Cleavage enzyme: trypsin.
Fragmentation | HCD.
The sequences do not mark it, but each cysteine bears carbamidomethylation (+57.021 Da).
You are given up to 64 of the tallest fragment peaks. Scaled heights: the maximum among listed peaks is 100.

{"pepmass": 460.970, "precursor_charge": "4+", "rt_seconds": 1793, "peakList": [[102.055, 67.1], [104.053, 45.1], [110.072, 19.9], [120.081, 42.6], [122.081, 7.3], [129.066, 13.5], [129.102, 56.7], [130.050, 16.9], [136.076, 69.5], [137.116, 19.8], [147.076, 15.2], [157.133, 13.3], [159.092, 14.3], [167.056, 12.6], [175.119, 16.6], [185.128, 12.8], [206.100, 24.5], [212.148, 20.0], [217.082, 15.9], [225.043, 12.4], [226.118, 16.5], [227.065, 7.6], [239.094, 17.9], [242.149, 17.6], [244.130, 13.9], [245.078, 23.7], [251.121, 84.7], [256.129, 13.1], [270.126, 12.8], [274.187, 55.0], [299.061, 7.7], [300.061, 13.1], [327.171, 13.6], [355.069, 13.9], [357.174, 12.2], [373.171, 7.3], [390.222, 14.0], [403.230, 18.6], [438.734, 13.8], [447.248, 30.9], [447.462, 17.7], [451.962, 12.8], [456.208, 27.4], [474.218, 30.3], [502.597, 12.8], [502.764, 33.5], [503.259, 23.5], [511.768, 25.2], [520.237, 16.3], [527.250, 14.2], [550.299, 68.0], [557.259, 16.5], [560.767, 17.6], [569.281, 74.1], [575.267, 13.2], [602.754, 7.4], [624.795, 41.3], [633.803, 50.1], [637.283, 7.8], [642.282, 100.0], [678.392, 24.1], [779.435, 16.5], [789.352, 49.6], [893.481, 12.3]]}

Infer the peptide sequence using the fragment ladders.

At charge 4+, a precursor m/z of 460.970 gives a neutral mass of 1839.851 Da.

y series, read from the C-terminus, beginning at water plus a proton (19.018):
y1 175.119: +156.101 = R
y2 274.187: +99.068 = V
y3 403.230: +129.043 = E
y4 550.299: +147.069 = F
y5 678.392: +128.093 = K
y6 779.435: +101.043 = T
y7 893.481: +114.046 = N
What is left from the last y ion to MH+: 947.38 = a gap that this step does not resolve

From the N-terminus, the b series, with one proton (1.007) as its origin:
b2 244.130: +243.123 = tentatively D + K, or R + S, order unknown
b3 373.171: +129.041 = E
b4 474.218: +101.047 = T
b5 575.267: +101.049 = T

Across the two ladders, b 575.267 to the complement of y 893.481: 373.12 = a gap that this step does not resolve

The steps fix <gap 243.123>ETT<gap 373.12>NTKFEVR, where a mass stands for residues that they leave open.

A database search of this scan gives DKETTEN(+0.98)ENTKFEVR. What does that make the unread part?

DK weighs 243.122, for the gap of 243.123.
EN(+0.98)E weighs 373.112, for the gap of 373.12.
Calculated mass 1839.849 Da; observed 1839.851 Da.

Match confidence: almost certain, 98%
Ions assigned: 102.055: Imm-E; 120.081: Imm-F; 175.119: y1; 217.082: int. EN(+0.98)-CO; 226.118: b2-H2O; 227.065: int. EN(+0.98)-H2O; 244.130: b2; 245.078: int. EN(+0.98); 274.187: y2; 373.171: b3; 390.222: y6++; 403.230: y3; 438.734: y7-NH3++; 447.248: y7++; 456.208: b4-H2O; 474.218: b4; 502.764: y8-H2O++; 503.259: y8-NH3++; 511.768: y8++; 550.299: y4; 557.259: b5-H2O; 560.767: y9-NH3++; 569.281: y9++; 575.267: b5; 624.795: y10-H2O++; 633.803: y10++; 637.283: b11-H2O++; 678.392: y5; 779.435: y6; 893.481: y7